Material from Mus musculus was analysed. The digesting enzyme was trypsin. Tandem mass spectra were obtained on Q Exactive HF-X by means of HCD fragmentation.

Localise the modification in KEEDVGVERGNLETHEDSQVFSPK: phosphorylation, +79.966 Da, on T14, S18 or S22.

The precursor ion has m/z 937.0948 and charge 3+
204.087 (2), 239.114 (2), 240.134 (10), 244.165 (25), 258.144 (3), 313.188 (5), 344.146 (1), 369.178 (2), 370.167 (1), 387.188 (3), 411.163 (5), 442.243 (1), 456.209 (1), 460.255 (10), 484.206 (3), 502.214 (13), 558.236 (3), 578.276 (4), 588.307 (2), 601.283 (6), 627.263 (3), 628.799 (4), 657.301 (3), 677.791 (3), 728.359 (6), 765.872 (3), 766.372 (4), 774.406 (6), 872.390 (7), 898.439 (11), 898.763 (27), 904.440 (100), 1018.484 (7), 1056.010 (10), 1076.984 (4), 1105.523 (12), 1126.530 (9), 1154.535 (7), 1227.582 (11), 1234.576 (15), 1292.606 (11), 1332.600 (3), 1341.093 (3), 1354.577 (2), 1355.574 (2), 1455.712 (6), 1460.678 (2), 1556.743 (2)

KEEDVGVERGNLETHEDSQVFS(ph)PK, with S22 as the site. The observation of y3 at 411.163, b19++ at 1076.984 and b20++ at 1126.530 is consistent with S22 and inconsistent with S18. Modification at S22 explains y3 at 411.163, y7 at 872.390 and b20++ at 1126.530; modification at T14 does not.

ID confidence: 99%
Interpreted peaks:
904.44  parent-H3PO4+++
244.17  y2
1234.58  b22-H3PO4++
502.21  b4
1227.58  y22-H3PO4++
1056.01  y19-H3PO4++
240.13  b2-H2O
460.26  y4-H3PO4
1126.53  b20++
872.39  y7
1154.54  y20++
1018.48  y9-H3PO4
728.36  b13++
774.41  y7-H3PO4
601.28  b5
1455.71  b13
411.16  y3
313.19  y3-H3PO4
578.28  y10-H3PO4++
628.80  y11-H3PO4++
1076.98  b19++
627.26  y10++
677.79  y11++
258.14  b2
657.30  y5
484.21  b4-H2O
387.19  b3
558.24  y4
1341.09  y23++
1355.57  y11 iso1
1556.74  b14
1354.58  y11
369.18  b3-H2O
239.11  int. TH
442.24  int. GVER
344.15  int. EDV
370.17  b3-NH3